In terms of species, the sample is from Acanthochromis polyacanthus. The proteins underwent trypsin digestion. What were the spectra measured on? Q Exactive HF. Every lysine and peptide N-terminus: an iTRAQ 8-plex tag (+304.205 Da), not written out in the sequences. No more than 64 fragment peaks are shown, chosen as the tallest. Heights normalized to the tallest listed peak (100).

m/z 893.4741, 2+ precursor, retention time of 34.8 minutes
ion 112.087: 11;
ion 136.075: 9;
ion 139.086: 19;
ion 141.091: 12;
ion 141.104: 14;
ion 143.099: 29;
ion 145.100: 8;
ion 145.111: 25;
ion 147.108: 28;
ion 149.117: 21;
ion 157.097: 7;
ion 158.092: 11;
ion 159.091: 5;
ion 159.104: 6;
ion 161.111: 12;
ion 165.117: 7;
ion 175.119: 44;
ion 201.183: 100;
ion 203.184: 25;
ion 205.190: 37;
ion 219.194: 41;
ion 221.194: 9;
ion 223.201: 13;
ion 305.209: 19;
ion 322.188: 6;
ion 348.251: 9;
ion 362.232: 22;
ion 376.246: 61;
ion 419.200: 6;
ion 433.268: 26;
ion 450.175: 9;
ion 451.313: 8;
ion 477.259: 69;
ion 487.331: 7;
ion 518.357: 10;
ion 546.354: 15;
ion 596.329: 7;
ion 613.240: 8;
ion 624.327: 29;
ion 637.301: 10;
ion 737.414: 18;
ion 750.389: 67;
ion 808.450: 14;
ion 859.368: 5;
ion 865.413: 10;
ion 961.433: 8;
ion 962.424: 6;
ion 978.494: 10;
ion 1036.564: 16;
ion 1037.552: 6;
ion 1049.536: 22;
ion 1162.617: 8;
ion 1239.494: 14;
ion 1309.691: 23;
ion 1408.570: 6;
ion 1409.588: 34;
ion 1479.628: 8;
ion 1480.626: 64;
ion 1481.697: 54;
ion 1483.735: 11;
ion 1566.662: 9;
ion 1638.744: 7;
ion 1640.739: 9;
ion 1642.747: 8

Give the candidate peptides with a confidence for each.
1. GDFIALDLGGSNFR: high

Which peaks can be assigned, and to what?
immonium R-NH3 = 112.09; y1-NH3 = 158.09; y1 = 175.12; y2 = 322.19; b1 = 362.23; y3-NH3 = 419.20; b2 = 477.26; a3 = 596.33; b3 = 624.33; y6 = 637.30; b4 = 737.41; y7 = 750.39; b5 = 808.45; y8 = 865.41; y9 = 978.49; b7 = 1036.56; y10 = 1049.54; y11 = 1162.62; y12 = 1309.69

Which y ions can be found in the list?
y1, y2, y6, y7, y8, y9, y10, y11 and y12.

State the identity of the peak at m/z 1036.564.
The peak at m/z 1036.564 is b7: the first 7 residues (GDFIALD), charge 1+.

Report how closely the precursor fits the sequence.
theoretical_mz=893.4755; error=-1.5 ppm.